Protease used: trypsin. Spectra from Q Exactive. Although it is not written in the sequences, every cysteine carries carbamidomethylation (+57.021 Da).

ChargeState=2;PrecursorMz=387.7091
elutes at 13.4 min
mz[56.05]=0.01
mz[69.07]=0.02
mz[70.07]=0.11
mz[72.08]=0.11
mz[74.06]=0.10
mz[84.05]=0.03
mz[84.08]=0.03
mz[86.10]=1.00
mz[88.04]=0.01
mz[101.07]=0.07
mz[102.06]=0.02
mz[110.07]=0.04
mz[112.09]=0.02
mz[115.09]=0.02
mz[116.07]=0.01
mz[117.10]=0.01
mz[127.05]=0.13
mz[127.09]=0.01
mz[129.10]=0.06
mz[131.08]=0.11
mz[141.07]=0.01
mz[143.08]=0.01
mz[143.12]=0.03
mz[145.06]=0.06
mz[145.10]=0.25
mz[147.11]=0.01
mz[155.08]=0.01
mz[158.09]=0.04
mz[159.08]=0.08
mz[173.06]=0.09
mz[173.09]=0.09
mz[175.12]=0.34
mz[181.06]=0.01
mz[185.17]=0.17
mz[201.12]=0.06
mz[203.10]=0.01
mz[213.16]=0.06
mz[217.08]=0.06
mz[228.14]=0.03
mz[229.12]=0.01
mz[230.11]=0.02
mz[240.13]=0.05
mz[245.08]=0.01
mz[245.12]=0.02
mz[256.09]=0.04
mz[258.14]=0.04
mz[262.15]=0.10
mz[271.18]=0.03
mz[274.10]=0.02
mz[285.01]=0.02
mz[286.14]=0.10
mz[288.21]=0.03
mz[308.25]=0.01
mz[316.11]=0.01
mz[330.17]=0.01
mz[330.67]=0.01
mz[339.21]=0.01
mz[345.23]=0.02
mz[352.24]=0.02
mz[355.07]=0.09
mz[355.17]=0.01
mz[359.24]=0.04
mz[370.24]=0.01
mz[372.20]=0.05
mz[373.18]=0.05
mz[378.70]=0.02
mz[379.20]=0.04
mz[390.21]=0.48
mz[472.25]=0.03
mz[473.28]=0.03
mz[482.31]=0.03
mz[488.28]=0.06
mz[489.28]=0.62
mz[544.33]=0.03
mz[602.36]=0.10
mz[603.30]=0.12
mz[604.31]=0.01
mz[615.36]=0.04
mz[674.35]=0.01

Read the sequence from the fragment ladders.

Since the precursor at m/z 387.7091 has charge 2+, its neutral mass is 773.404 Da.

With water plus a proton (19.018) as the starting point, the y ladder from the C-terminus reads:
y1 175.12: +156.10 = R
y2 262.15: +87.03 = S
y3 390.21: +128.06 = Q
y4 489.28: +99.07 = V
y5 602.36: +113.08 = L/I
How far from the last y ion to MH+? 172.05 = a gap that may be D + G (this step gives no order)

The b ladder begins at 1.007 (a proton) and is read from the N-terminus:
b2 173.06: +172.05 = a gap that may be D + G (this step gives no order)
b3 286.14: +113.08 = L/I

Combined: [172.05 Da]LVQSR. These steps give only the mass of each gap. Read L as L or I.

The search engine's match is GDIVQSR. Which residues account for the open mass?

The gap of 172.05 is GD, calculated 172.048.
The peptide's calculated mass is 773.403 Da.

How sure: 99%
Peak annotations: 175.12 -> y1; 262.15 -> y2; 390.21 -> y3; 489.28 -> y4; 602.36 -> y5; 173.06 -> b2; 286.14 -> b3; 158.09 -> y1-NH3; 245.12 -> y2-NH3; 372.20 -> y3-H2O; 373.18 -> y3-NH3; 472.25 -> y4-NH3; 145.06 -> a2; 258.14 -> a3; 379.20 -> precursor-NH3²⁺; 185.17 -> IV-CO internal; 201.12 -> DI-CO internal; 213.16 -> IV internal; 228.14 -> VQ internal; 229.12 -> DI internal; 72.08 -> imm. V; 84.05 -> imm. Q-NH3; 86.10 -> imm. L/I; 88.04 -> imm. D; 101.07 -> imm. Q; 112.09 -> imm. R-NH3